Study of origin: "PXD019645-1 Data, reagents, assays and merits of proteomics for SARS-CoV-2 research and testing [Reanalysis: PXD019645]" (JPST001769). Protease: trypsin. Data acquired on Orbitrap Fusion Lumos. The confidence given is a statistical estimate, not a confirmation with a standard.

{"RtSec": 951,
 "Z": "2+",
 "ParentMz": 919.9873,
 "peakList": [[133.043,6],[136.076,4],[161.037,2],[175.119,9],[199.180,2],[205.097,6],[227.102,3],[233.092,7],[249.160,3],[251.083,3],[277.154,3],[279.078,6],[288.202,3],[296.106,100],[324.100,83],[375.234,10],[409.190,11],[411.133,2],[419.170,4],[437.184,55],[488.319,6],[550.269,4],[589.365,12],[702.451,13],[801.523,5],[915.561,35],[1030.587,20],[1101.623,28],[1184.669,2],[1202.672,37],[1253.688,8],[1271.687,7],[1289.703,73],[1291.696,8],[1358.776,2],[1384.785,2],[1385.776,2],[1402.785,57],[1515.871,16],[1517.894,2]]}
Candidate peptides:
  C(+57.02)YILSTADNVLTLSLR (very strong)
Elemental formula: C80H135N21O26S | Calculated mass: 1837.9608 Da | Precursor error: -0.4 ppm | Bond coverage: 14 of 15 | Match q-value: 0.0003 | Observed mass: 1837.960 Da
Matched peaks: a(1) = 133.043, imm Y = 136.076, y(1) = 175.119, YI-28 internal = 249.160, YI internal = 277.154, y(2) = 288.202, a(2) = 296.106, b(2) = 324.100, y(3) = 375.234, a(3) = 409.190, b(3)-18 = 419.170, b(3) = 437.184, y(4) = 488.319, b(4) = 550.269, y(5) = 589.365, y(6) = 702.451, y(7) = 801.523, y(8) = 915.561, y(9) = 1030.587, y(10) = 1101.623, y(11)-18 = 1184.669, y(11) = 1202.672, y(12)-18 = 1271.687, y(12) = 1289.703, y(13)-18 = 1384.785, y(13)-18 M+1 = 1385.776, y(13) = 1402.785, y(14) = 1515.871